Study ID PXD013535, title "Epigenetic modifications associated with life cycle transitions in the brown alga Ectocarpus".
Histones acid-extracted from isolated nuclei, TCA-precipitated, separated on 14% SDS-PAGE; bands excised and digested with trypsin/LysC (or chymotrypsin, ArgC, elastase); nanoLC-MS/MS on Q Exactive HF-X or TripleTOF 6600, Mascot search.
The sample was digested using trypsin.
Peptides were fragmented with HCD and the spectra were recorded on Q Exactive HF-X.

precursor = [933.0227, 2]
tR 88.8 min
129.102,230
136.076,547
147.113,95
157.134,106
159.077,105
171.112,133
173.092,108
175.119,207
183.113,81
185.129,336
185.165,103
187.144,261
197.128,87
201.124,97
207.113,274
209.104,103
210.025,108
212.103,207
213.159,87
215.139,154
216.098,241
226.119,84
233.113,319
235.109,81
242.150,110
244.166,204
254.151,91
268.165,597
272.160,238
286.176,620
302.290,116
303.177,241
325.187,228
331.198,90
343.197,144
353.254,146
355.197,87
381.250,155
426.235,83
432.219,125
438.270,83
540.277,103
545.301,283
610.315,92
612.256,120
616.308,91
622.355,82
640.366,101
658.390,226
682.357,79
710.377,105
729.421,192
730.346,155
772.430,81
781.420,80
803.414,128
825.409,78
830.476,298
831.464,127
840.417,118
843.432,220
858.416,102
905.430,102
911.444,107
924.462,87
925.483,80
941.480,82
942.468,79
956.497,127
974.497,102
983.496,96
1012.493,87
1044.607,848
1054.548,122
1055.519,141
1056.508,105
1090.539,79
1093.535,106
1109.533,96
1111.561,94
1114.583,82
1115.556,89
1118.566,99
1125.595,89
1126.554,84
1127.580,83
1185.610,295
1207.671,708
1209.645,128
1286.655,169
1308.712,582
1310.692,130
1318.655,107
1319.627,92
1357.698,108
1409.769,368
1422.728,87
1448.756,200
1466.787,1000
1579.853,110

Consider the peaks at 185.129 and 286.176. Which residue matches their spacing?
A difference of 101.047 is observed; it matches threonine (T), residue mass 101.048.

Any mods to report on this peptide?
No, none.

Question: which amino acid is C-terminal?
Arginine [R].

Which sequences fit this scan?
LATIGTTYLTTAILEAGR
Probability: 99%
Could also be: none found

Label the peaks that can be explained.
- 1466.787: y14
- 1044.607: y10
- 1207.671: b12
- 286.176: b3
- 268.165: b3-H2O
- 1308.712: y12
- 136.076: immonium Y
- 1409.769: y13
- 185.129: b2
- 830.476: y8
- 545.301: y5
- 187.144: int(TI-CO)
- 303.177: y3
- 272.160: int(TIG)
- 175.119: y1
- 1448.756: y14-H2O
- 729.421: y7
- 381.250: b4-H2O
- 215.139: int(TI)
- 343.197: int(ATIG)
- 171.112: int(IG)
- 432.219: y4
- 1579.853: y15
- 173.092: int(AT)
- 157.134: a2
- 159.077: int(GT)
- 640.366: b7-H2O
- 254.151: int(TIG-H2O)
- 197.128: int(TI-H2O)
- 438.270: b5-H2O
- 781.420: y15-H2O^2